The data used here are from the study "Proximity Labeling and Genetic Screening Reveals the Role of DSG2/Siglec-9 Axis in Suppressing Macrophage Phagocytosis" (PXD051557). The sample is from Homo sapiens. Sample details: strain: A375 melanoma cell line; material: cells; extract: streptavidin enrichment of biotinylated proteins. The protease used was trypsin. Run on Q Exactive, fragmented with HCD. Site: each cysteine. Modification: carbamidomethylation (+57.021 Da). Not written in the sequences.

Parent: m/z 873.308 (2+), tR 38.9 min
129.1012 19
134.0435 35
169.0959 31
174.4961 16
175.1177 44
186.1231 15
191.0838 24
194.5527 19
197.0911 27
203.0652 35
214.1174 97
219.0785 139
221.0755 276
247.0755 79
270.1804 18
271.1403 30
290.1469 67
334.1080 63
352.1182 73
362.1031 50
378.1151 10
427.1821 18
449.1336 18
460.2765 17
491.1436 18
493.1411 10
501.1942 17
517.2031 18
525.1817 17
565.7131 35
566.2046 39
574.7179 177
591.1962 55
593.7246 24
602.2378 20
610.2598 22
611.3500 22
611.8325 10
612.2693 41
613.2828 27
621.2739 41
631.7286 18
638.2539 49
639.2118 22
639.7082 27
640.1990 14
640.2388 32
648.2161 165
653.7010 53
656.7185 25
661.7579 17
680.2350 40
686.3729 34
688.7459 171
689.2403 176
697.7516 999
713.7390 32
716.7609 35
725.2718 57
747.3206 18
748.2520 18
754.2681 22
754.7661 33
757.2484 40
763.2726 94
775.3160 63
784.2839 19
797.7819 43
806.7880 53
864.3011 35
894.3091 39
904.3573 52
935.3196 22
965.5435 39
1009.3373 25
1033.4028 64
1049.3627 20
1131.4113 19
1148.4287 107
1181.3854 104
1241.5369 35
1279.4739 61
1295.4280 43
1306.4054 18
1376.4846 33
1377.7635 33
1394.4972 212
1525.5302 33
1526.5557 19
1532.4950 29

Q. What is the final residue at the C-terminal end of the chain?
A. Aspartate, i.e. D.

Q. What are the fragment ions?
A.
134.0435,y1
221.0755,y2
352.1182,y3
1532.4950,y13
214.1174,b2
271.1403,b3
501.1942,b5
638.2539,b6
775.3160,b7
904.3573,b8
1033.4028,b9
517.2031,b9++
1148.4287,b10
574.7179,b10++
1279.4739,b11
640.2388,b11++
1394.4972,b12
697.7516,b12++
1525.5302,b13
763.2726,b13++
806.7880,b14++
203.0652,y2-H2O
334.1080,y3-H2O
449.1336,y4-H2O
197.0911,b2-NH3
1131.4113,b10-NH3
565.7131,b10-H2O++
566.2046,b10-NH3++
631.7286,b11-NH3++
1376.4846,b12-H2O
688.7459,b12-H2O++
689.2403,b12-NH3++
754.2681,b13-H2O++
754.7661,b13-NH3++
797.7819,b14-H2O++
186.1231,a2
610.2598,a6
747.3206,a7
864.3011,parent-H2O++
191.0838,internal-MS-CO
219.0785,internal-MS
247.0755,internal-DM
362.1031,internal-DMD
378.1151,internal-MDM
491.1436,internal-EDMD
493.1411,internal-DMDM

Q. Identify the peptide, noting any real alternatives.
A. VNGDDHHEEDMDMSD, probability 0.99